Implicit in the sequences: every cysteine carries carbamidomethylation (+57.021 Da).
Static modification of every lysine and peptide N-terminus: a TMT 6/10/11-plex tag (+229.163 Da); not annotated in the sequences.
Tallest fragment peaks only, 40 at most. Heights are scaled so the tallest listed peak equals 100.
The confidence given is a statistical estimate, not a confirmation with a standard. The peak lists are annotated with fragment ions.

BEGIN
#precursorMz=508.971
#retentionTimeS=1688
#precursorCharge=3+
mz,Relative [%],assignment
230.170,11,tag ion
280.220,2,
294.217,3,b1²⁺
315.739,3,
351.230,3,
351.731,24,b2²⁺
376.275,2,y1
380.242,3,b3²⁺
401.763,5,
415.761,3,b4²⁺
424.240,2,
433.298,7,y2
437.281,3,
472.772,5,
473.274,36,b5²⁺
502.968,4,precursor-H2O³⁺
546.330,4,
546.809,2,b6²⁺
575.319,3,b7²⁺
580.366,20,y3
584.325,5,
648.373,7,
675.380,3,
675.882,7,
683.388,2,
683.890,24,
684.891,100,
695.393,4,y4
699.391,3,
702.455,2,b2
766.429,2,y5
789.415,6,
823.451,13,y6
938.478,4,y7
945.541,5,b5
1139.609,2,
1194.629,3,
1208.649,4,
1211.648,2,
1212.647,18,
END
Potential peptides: {"KDGADFGK": "99%"}
PTMs: only the fixed ones; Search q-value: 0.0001; Protein match: Fructose-bisphosphate aldolase (ALDOB, A0ABI7WN22); Taxon: Felis catus; Precursor neutral mass: 1523.891 Da

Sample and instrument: Sample origin: Felis catus. The protease used was trypsin. The instrument was Orbitrap Fusion Lumos.